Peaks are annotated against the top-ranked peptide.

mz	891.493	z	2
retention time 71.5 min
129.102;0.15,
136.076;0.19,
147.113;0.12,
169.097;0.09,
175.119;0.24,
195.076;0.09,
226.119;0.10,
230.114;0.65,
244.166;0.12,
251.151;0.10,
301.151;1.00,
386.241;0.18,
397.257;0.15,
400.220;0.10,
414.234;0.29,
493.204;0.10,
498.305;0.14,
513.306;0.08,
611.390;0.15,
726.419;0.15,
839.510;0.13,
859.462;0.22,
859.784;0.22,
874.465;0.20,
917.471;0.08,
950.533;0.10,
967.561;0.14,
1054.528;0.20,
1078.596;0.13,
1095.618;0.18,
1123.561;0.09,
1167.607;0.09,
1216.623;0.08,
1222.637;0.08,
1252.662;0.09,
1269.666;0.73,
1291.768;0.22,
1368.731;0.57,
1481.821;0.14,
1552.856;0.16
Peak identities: 147.113 y1+ +K, 397.257 y3+ +HL, 498.305 y4+ +T, 611.390 y5+ +L, 726.419 y6+ +D, 839.510 y7+ +L, 967.561 y8+ +Q, 1095.618 y9+ +Q, 1269.666 y10+ +C(+71.04), 1368.731 y11+ +V, 1481.821 y12+ +I, 1552.856 y13+ +A, 230.114 b2+ +TQ, 301.151 b3+ +A, 414.234 b4+ +I, 513.306 b5+ +V, 129.102 y1-H2O+, 950.533 y8-NH3+, 1078.596 y9-NH3+, 386.241 a4+, 251.151 internal HL
Candidates:
#1 TQAIVC(+71.04)QQLDLTHLK | highly likely
Mods: propionamide on C6 | Elemental formula: C77H132N22O24S | Bond coverage: 12 of 14 | From protein: ATP-binding cassette sub-family E member 1 (ABCE1, P61221) | Organism: Homo sapiens | Measured neutral mass: 1780.971 Da | Order taken from the database: T1-Q2, H13-L14

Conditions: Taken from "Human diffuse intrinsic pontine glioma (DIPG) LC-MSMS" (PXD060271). Sample species: Homo sapiens. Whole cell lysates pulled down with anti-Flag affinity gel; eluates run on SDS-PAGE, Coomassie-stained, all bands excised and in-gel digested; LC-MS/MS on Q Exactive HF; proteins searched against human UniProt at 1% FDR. Protease for the digest: trypsin. Recorded with HCD fragmentation (instrument: Q Exactive HF).